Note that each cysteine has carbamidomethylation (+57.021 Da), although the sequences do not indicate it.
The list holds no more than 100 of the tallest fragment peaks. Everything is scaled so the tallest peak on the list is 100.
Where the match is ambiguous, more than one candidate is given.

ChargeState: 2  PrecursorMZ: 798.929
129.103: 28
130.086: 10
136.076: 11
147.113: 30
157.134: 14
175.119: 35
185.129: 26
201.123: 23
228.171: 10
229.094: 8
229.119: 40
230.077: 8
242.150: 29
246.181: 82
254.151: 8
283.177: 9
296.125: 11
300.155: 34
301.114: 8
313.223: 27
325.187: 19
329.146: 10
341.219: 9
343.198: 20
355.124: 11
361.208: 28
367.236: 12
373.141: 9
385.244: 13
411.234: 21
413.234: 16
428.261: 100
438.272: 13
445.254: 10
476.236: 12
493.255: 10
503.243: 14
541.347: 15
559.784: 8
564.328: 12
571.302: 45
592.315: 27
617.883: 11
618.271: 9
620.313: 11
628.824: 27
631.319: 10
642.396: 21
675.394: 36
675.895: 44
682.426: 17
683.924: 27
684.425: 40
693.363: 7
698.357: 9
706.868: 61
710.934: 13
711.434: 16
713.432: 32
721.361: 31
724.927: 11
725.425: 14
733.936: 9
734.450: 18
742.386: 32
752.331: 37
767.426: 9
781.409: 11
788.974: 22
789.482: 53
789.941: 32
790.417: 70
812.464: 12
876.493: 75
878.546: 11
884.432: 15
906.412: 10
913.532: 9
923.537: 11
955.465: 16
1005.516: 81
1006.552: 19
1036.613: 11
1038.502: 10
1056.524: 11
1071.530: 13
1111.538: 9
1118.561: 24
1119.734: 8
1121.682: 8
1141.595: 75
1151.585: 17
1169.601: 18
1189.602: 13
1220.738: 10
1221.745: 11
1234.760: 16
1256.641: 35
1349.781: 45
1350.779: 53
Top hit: IAGVNHEYATIPGVR [0.99]
Modifications: none | Chemical formula: C71H113N21O21 | Cleavages seen: 11 of 14 | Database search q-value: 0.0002 | Observed mass: 1595.843 Da
Ions assigned:
- y1, 175.119
- y4, 428.261
- y5, 541.347
- y6, 642.396
- y7, 713.432
- y8, 876.493
- y11, 1256.641
- y11++, 628.824
- y13++, 706.868
- y14++, 742.386
- b2, 185.129
- b3, 242.150
- b4, 341.219
- b6, 592.315
- b7, 721.361
- b8, 884.432
- b9, 955.465
- b11, 1169.601
- y4-NH3, 411.234
- y11-NH3++, 620.313
- y13-NH3++, 698.357
- b10-H2O, 1038.502
- b11-H2O, 1151.585
- a2, 157.134
- a4, 313.223
- a6, 564.328
- a11, 1141.595
- p-NH3++, 790.417
- PGV internal, 254.151
- IPGV internal, 367.236
- imm Y, 136.076

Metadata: Conditions of this sample: organism: Synechococcus; treatment: cyanophage infection. Proteolytic enzyme: trypsin. The instrument in this experiment was Q Exactive; ions were fragmented by HCD.